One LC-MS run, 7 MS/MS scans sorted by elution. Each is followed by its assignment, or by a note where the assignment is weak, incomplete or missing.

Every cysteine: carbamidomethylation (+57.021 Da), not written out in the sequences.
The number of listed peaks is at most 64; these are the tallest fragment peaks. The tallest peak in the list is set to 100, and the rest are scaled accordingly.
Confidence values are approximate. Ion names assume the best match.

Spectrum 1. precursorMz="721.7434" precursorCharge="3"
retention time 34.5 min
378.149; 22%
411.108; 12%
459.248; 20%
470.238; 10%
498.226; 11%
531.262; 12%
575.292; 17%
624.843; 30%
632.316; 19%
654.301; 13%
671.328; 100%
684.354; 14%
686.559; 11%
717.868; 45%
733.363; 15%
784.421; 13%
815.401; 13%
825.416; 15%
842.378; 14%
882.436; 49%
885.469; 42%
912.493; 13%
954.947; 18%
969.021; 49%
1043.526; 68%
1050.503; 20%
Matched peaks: 459.248 is y3 +FHR | 671.328 is y5 +PD | 784.421 is y6 +L | 885.469 is y7 +T | 1043.526 is y9 +SA | 912.493 is y16 2+ | 969.021 is y17 2+ +L | 654.301 is y5-NH3 | 470.238 is y8-NH3 2+
First choice: LLLNRIPQTASATLPDFHR [90%]

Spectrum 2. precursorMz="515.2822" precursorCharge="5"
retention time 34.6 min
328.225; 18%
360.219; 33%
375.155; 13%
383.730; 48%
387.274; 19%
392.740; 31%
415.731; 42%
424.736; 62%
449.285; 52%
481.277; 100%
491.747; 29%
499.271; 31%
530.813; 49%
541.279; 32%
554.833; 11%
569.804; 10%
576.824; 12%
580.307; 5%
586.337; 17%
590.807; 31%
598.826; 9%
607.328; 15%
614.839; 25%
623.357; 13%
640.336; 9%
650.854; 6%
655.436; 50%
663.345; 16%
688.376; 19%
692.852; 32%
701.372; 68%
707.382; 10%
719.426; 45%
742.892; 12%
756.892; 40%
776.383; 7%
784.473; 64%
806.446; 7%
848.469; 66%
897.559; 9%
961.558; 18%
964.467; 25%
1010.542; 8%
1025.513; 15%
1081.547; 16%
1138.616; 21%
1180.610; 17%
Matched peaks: 387.274 is y3 +LVR | 719.426 is y6 +GM[Oxidation]K | 360.219 is y6 2+ | 848.469 is y7 +E | 424.736 is y7 2+ | 961.558 is y8 +I | 481.277 is y8 2+ | 530.813 is y9 2+ +V | 623.357 is y11 2+ +GQ | 491.747 is b8 2+ | 1081.547 is b9 +V | 541.279 is b9 2+ | 1180.610 is b10 +V | 590.807 is b10 2+ | 692.852 is b12 2+ +FG | 756.892 is b13 2+ +Q | 784.473 is y7-CH4SO | 392.740 is y7-CH4SO 2+ | 415.731 is y7-H2O 2+ | 897.559 is y8-CH4SO | 449.285 is y8-CH4SO 2+ | 586.337 is y10-NH3 2+ | 614.839 is y11-NH3 2+ | 688.376 is y12-NH3 2+ | 964.467 is b8-H2O
First choice: TSWLDNKHVVFGQVIEGM[Oxidation]KLVR [90%]

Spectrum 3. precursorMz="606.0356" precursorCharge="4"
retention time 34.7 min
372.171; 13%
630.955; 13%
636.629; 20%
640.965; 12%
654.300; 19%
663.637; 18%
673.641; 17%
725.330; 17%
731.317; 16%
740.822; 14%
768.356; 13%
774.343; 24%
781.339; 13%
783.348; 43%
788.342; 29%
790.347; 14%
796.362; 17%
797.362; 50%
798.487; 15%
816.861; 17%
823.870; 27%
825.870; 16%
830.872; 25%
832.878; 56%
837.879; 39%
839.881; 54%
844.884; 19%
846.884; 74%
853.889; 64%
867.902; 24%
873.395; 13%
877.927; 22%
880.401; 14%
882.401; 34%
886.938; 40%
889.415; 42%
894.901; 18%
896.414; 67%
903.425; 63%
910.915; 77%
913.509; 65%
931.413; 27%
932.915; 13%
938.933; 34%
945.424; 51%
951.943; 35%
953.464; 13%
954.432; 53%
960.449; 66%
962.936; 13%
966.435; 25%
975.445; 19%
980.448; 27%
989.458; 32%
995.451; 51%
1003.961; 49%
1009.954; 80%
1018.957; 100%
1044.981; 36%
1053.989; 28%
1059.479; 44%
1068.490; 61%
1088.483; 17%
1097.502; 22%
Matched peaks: no assignments
First choice: no reliable match

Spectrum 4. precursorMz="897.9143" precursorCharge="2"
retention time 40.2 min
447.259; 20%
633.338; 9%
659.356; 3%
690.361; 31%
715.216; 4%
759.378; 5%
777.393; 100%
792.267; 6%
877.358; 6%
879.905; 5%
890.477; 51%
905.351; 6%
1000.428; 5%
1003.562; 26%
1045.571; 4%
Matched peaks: no assignments
First choice: no peptide assigned

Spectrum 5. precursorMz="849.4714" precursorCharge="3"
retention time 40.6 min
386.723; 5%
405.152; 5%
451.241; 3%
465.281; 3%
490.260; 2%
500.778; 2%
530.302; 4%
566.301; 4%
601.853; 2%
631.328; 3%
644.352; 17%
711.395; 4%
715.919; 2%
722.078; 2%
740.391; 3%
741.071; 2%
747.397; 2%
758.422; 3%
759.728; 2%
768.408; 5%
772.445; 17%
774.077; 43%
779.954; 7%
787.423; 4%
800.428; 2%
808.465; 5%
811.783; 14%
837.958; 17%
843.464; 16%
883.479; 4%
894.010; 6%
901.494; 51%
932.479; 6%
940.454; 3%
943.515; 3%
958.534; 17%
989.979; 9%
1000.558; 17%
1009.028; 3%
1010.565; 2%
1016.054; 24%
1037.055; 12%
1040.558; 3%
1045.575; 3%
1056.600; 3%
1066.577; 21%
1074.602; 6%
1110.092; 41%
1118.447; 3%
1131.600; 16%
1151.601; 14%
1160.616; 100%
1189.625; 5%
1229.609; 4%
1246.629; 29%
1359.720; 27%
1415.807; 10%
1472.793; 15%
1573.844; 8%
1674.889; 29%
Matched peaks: 530.302 is y4 | 644.352 is y5 +N | 772.445 is y6 +K | 386.723 is y6 2+ | 901.494 is y7 +E | 451.241 is y7 2+ | 1000.558 is y8 +V | 500.778 is y8 2+ | 1131.600 is y9 +M | 566.301 is y9 2+ | 1246.629 is y10 +D | 1359.720 is y11 +L | 1472.793 is y12 +L | 1573.844 is y13 +T | 787.423 is y13 2+ | 1674.889 is y14 +T | 837.958 is y14 2+ | 958.534 is y16 2+ +IK | 1016.054 is y17 2+ +D | 1066.577 is y18 2+ +T | 1110.092 is y19 2+ +S | 1160.616 is y20 2+ +T | 774.077 is y20 3+ | 631.328 is b6 | 1074.602 is b10 | 1415.807 is b13 +LLD | 883.479 is y7-H2O | 1229.609 is y10-NH3 | 1151.601 is y20-H2O 2+ | 1056.600 is b10-H2O | 943.515 is b17-NH3 2+ | 843.464 is parent-H2O 3+
First choice: LLTSTDIKTTLLDMVEKNQINR [99%]

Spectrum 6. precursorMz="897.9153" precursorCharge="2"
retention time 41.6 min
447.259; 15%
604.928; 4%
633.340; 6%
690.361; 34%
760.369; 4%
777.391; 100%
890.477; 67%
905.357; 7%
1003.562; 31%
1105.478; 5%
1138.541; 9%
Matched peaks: no assignments
First choice: unidentified

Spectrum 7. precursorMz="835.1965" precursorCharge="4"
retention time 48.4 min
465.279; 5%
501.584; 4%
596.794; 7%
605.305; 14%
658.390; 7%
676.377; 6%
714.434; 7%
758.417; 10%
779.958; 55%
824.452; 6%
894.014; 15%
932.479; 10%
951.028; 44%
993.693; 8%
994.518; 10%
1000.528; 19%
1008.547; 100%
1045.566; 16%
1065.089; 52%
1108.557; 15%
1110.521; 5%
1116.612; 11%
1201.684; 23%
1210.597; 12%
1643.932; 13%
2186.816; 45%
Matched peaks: no assignments
First choice: unknown

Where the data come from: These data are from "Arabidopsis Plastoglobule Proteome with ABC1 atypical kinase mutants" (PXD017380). The sample under study is from Arabidopsis thaliana. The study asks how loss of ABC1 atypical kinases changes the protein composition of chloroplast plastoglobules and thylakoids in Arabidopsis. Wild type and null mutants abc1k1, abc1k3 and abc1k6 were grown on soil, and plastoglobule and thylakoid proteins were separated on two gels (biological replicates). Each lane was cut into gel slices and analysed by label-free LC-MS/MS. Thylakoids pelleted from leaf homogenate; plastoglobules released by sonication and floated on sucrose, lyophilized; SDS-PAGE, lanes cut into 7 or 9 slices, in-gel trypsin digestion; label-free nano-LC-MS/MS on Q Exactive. The sample: strain: Col-0; time: 2.5 weeks growth; medium: soil, 16 hour photoperiod. Enzyme: trypsin. Mass spectrometer: Q Exactive.